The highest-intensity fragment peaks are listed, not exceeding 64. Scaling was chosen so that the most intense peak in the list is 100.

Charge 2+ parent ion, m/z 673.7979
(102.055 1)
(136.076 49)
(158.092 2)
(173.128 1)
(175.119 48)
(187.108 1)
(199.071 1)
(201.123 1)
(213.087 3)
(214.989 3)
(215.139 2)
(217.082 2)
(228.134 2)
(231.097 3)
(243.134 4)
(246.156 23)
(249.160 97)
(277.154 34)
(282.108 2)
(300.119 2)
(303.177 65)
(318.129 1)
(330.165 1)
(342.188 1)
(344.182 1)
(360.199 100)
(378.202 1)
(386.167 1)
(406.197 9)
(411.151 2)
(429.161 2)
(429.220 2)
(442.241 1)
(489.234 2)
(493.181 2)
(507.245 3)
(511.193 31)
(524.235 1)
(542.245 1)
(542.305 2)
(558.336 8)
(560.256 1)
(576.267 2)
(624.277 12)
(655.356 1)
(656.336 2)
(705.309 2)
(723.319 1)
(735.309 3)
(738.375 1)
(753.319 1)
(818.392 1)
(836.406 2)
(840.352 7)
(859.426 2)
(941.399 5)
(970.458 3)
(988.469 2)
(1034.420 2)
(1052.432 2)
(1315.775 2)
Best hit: YIETSELC[Trioxidation]GGAR, high, 90%
Calculated monoisotopic mass: 1345.5820 Da
Error: -0.6 ppm
Intensity explained: 92%
Backbone bonds with an ion: 10 of 11
Organism: Homo sapiens
Precursor neutral mass: 1345.581 Da
Peaks accounted for:
immonium E	102.055
immonium Y	136.076
y1-NH3	158.092
y1	175.119
internal SE-H2O	199.071
internal ET-H2O	213.087
internal IE-CO	215.139
internal SE	217.082
internal ET	231.097
internal IE	243.134
y2	246.156
a2	249.160
b2	277.154
internal ETS-H2O	300.119
y3	303.177
internal ETS	318.129
internal SEL	330.165
y4-H2O	342.188
internal IET	344.182
y4	360.199
a3	378.202
b3	406.197
b4-H2O	489.234
b4	507.245
y5	511.193
b5-H2O	576.267
y6	624.277
b6-H2O	705.309
b6	723.319
y7-H2O	735.309
y7	753.319
b7-H2O	818.392
b7	836.406
y8	840.352
y9	941.399
y10-H2O	1052.432

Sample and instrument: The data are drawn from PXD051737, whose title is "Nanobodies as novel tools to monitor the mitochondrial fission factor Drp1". The sample comes from Homo sapiens. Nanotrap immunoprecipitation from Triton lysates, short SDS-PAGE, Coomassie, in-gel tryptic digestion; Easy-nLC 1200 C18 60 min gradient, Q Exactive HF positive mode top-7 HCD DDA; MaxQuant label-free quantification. The sample: strain: U2OS; material: cell lysate pull-down (bound fraction); extract: nanotrap immunoprecipitation. Proteolysis was carried out with trypsin. MS/MS acquired on Q Exactive HF. The peak lists were processed by MaxQuant, which moves fragments of known charge to their 1+ m/z.